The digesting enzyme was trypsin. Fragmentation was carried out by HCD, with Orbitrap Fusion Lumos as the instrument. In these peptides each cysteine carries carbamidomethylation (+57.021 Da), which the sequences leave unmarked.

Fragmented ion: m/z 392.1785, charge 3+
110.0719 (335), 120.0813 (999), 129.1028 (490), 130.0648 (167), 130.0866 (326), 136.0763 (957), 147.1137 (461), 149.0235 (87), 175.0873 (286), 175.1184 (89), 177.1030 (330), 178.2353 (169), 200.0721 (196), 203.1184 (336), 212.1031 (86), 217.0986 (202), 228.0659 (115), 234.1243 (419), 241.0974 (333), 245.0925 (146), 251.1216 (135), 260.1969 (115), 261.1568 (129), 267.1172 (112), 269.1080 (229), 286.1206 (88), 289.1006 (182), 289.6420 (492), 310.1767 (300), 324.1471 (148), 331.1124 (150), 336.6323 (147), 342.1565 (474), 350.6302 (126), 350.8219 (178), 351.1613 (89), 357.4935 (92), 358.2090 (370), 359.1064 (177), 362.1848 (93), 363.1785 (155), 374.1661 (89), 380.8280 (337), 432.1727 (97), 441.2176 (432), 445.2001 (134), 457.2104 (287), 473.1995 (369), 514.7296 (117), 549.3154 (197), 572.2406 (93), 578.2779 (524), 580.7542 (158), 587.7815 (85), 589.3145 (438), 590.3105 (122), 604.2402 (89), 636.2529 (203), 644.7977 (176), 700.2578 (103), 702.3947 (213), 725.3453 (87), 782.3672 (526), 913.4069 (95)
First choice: NFMGFHMYK
Estimated confidence: near certain
Also possible: n/a
Modifications: none | Share of listed intensity explained: 53% | Precursor neutral mass: 1173.514 Da | Cleavage: one end was not made by the enzyme | Order not shown by the fragments: N1-F2
Annotation: 110.0719 is imm. H, 120.0813 is imm. F, 129.1028 is y1-H2O, 130.0866 is y1-NH3, 136.0763 is imm. Y, 147.1137 is y1, 234.1243 is a2, 245.0925 is b2-NH3, 269.1080 is HM internal, 289.6420 is y4^2+, 310.1767 is y2, 342.1565 is GFH internal, 363.1785 is y5^2+, 432.1727 is b4-H2O, 441.2176 is y3, 457.2104 is y7^2+, 473.1995 is MGFH internal, 578.2779 is y4, 725.3453 is y5, 782.3672 is y6, 913.4069 is y7